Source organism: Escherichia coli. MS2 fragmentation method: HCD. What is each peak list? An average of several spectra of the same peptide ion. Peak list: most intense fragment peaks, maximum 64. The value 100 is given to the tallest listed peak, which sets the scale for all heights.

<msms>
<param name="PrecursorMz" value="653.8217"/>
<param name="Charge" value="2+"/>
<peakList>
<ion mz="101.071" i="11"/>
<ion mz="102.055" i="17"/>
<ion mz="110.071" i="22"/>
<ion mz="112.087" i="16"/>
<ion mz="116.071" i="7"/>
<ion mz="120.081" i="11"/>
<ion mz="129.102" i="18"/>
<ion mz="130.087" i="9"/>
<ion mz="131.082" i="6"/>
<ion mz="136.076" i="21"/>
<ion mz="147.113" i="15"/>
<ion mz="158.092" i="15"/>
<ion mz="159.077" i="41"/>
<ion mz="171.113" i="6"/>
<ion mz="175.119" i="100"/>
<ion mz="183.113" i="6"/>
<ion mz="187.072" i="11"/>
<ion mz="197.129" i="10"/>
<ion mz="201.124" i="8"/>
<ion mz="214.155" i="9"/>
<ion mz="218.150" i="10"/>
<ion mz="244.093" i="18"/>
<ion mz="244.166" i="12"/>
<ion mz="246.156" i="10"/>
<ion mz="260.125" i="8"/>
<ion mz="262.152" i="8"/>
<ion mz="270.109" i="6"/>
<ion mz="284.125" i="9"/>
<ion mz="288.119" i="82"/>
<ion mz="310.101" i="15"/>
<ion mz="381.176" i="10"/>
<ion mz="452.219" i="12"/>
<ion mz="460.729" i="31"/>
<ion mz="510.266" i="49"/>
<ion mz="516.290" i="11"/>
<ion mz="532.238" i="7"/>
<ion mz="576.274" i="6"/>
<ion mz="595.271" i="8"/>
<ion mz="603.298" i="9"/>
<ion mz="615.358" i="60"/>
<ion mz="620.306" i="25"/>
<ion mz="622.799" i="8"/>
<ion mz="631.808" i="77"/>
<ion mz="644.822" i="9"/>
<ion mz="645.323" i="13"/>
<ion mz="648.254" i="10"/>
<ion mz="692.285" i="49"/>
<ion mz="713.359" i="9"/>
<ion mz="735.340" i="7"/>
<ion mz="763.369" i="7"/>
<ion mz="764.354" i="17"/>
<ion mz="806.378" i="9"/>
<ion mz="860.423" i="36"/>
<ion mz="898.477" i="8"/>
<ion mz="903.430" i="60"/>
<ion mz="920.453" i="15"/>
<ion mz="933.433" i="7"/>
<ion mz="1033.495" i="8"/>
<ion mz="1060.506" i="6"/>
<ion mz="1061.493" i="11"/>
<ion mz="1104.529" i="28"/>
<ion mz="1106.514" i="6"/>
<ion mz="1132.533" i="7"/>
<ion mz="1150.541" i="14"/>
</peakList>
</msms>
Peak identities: y1 +R at 175.119; y2 +A at 246.156; y5 +AAQ at 516.290; y6 +V at 615.358; y9 +PAD at 898.477; y12²⁺ +GE(na)V at 603.298; b2 +TG at 159.077; b3 +E(na) at 310.101; b7 at 692.285; b10 +VAA at 933.433; b11 +Q at 1061.493; b12 +A at 1132.533; y1-NH3 at 158.092; y7-NH3 at 713.359; a2 at 131.082; a11 at 1033.495; a12 at 1104.529; precursor-H2O²⁺ at 644.822; internal PAD at 284.125; immonium Q at 101.071; immonium R-NH3 at 112.087; precursor-H2O²⁺+i at 645.323
Call: TGEVPADVAAQAR with a sodium ion in place of a proton (+21.982 Da) (unlocalised), 99%
From protein: 2-iminobutanoate/2-iminopropanoate deaminase (ridA, P0AF93); Organism: Escherichia coli